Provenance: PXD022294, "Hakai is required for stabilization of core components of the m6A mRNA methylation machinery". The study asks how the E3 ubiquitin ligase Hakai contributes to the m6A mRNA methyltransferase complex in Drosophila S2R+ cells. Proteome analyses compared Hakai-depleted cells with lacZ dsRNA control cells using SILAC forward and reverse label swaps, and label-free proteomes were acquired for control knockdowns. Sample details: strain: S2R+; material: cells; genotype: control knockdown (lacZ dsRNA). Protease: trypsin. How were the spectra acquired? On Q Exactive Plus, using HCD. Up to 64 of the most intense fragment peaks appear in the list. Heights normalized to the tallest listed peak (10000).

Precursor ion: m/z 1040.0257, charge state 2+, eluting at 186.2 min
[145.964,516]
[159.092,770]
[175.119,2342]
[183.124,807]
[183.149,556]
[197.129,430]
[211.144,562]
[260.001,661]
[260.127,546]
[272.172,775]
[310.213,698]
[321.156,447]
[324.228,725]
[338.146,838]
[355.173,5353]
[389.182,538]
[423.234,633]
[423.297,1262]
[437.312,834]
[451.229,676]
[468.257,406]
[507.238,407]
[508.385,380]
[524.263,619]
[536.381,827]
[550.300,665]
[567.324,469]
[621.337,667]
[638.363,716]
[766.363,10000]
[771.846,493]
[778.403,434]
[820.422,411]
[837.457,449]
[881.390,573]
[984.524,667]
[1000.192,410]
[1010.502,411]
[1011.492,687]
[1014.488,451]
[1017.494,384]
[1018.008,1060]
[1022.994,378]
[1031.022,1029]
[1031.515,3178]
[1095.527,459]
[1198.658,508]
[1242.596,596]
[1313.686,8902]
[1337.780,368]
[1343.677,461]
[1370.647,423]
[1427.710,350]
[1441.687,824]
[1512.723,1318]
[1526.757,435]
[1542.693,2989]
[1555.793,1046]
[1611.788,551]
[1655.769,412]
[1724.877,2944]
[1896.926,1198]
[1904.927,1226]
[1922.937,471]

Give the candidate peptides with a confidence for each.
(+26.02)-RGDLVAAQFTLDNQWYR (85%); alternatively anything else (15%)

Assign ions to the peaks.
175.12 y1
524.26 y3
766.36 y5
881.39 y6
1095.53 y8
1242.60 y9
1370.65 y10
1441.69 y11
1512.72 y12
1611.79 y13
1724.88 y14
1896.93 y16
183.12 b1
355.17 b3
468.26 b4
567.32 b5
638.36 b6
837.46 b8
984.52 b9
1198.66 b11
1313.69 b12
1555.79 b14
778.40 b14^2
1904.93 b16
321.16 y2-NH3
507.24 y3-NH3
338.15 b3-NH3
451.23 b4-NH3
550.30 b5-NH3
621.34 b6-NH3
1031.02 precursor-H2O^2
1031.52 precursor-NH3^2
159.09 immonium W

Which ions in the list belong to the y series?
y1, y3, y5, y6, y8, y9, y10, y11, y12, y13, y14 and y16.

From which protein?
Staphylococcal nuclease domain-containing protein 1 (Tudor-SN, Q9W0S7), residues 752 to 768.

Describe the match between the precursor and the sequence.
From the calculated m/z, 1040.0240, an error of +1.7 ppm follows.